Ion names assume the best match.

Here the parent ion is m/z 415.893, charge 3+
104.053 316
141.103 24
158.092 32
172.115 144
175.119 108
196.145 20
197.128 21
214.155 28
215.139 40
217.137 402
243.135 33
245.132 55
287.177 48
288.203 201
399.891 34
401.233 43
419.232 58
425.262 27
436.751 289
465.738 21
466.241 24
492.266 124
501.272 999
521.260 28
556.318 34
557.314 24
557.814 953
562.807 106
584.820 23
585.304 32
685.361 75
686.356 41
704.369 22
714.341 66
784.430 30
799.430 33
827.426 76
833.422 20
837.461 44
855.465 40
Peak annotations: 104.05 immonium M, 158.09 y1-NH3, 175.12 y1, 215.14 internal LE-CO, 217.14 a2, 243.14 internal LE, 245.13 b2, 287.18 y4²⁺, 288.20 y2, 401.23 y6²⁺, 436.75 y7²⁺, 492.27 y8-H2O²⁺, 501.27 y8²⁺, 556.32 y4-NH3, 557.81 y9²⁺, 685.36 y5-NH3, 784.43 y6-NH3, 855.47 y7-NH3
Rank 1: MLEAVEREIR, 0.99
Mods: none
Molecular formula: C52H92N16O17S
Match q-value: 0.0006
Order not shown by the fragments: V5-E6, R7-E8

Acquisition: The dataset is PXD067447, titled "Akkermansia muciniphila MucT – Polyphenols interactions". The origin of the sample is Akkermansia muciniphila ATCC BAA-835. Recorded for this sample: strain: MucT (ATCC BAA-835); material: cells; medium: basal medium; treatment: vehicle control; time: 12 h. Digestion protease: trypsin. Data were collected with HCD fragmentation on Orbitrap Exploris 480.